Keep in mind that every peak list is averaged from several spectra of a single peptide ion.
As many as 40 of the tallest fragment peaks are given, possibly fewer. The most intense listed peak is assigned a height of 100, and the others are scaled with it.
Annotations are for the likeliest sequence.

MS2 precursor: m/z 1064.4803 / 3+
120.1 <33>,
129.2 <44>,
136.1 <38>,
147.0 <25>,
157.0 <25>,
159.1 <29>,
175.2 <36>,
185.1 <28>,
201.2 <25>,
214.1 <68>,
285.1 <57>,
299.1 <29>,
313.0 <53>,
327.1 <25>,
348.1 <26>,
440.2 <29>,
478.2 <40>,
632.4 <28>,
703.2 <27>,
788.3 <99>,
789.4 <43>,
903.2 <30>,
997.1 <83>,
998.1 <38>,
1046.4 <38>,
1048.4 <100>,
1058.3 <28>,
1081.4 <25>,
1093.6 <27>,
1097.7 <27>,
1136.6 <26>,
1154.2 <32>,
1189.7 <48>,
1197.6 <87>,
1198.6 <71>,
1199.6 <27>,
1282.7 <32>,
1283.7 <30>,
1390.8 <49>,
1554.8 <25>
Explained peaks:
  147.0 y1
  157.0 b2
  159.1 immonium W
  214.1 b3
  285.1 a4
  313.0 b4
  478.2 y4
  788.3 y7
  789.4 y7 M+1
  903.2 y8
  1048.4 y18 2+
  1058.3 parent-H2O 3+
  1097.7 y19 2+
  1154.2 y20 2+
  1189.7 y21 2+
  1282.7 y22 2+
  1390.8 y24 2+
Potential peptides: {"VGGVVTNWALVSMN[Deamidated]HDTQSC[Carbamidomethyl]MDPNVMEAK": "35%", "VGGVVTNWALVSMNHDTQ[Deamidated]SC[Carbamidomethyl]MDPNVMEAK": "30%", "VGGVVTNWALVSMNHDTQSC[Carbamidomethyl]MDPN[Deamidated]VMEAK": "15%", "VGGVVTN[Deamidated]WALVSMNHDTQSC[Carbamidomethyl]MDPNVMEAK": "10%"}

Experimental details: Species: Zea mays. Acquired with HCD fragmentation. The fragment scans are low resolution (about ±0.5 m/z).